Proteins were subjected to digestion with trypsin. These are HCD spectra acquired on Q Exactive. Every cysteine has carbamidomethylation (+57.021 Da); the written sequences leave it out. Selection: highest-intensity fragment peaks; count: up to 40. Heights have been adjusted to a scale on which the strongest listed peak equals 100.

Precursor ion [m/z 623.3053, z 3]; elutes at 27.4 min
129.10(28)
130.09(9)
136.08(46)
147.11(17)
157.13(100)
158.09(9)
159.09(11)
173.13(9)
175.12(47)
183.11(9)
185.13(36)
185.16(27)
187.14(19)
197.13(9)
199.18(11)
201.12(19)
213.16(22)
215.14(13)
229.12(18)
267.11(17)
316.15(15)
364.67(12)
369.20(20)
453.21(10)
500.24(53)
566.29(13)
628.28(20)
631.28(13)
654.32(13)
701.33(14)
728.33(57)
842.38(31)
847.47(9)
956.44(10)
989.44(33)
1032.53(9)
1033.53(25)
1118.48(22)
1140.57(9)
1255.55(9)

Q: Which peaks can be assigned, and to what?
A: y1 +R (175.12), y3 +GH (369.20), y4 +M (500.24), y5 +M (631.28), y6 +P (728.33), y6²⁺ (364.67), y7 +N (842.38), y8 +F (989.44), y9 +E (1118.48), y10 +H (1255.55), y10²⁺ (628.28), b2 +N(+0.98)I (229.12), b10 (1140.57), y1-NH3 (158.09), a2 (201.12), internal IA-CO (157.13), internal IA (185.13), internal HE (267.11)

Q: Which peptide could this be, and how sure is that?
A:
#1 N(+0.98)IIASLHEFNPMMGHR (confidence 98%)

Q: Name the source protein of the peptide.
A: Pyruvate, phosphate dikinase (ppdK, A0A173UZ47, Roseburia intestinalis), residues 653 to 668; it is shared, with other genes numbering 5.

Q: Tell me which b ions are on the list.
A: b2 and b10.

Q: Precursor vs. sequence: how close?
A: The m/z calculates to 623.3029, so the error is +3.8 ppm.